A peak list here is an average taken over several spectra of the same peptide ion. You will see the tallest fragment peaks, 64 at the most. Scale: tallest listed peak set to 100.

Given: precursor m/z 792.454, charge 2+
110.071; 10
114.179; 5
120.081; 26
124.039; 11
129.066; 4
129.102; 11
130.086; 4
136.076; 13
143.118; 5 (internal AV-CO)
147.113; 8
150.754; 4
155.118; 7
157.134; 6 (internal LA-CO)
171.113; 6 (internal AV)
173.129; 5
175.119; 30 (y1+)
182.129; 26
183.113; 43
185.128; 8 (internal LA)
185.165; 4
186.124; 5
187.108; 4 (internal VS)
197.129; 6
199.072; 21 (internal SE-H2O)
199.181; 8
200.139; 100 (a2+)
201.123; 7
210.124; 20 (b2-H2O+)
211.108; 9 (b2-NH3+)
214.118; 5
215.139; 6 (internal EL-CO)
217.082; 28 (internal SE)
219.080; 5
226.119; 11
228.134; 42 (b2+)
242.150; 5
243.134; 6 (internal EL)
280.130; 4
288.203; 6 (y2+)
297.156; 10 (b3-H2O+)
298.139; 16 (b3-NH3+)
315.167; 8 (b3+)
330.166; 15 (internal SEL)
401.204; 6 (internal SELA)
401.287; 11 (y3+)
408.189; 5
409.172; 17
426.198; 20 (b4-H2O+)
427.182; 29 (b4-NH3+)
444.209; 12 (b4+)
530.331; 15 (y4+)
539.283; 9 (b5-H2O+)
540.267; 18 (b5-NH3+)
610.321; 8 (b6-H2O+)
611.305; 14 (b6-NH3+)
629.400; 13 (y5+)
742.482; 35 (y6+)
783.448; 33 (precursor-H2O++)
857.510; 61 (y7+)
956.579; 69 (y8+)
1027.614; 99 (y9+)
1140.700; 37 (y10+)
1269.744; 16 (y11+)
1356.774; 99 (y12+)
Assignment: QVSELAVDLVELLR
Match confidence: firm
Mods: none
Formula: C70H122N18O23
Calculated mass: 1582.8930 Da
Explained intensity: 79%
Cleavages seen: 12 of 13
Source protein: Glycolate oxidase iron-sulfur subunit (glcF, P52074)
Organism: Escherichia coli
Order taken from the database: Q1-V2

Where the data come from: The origin of the sample is Escherichia coli. How were the ions fragmented? By HCD.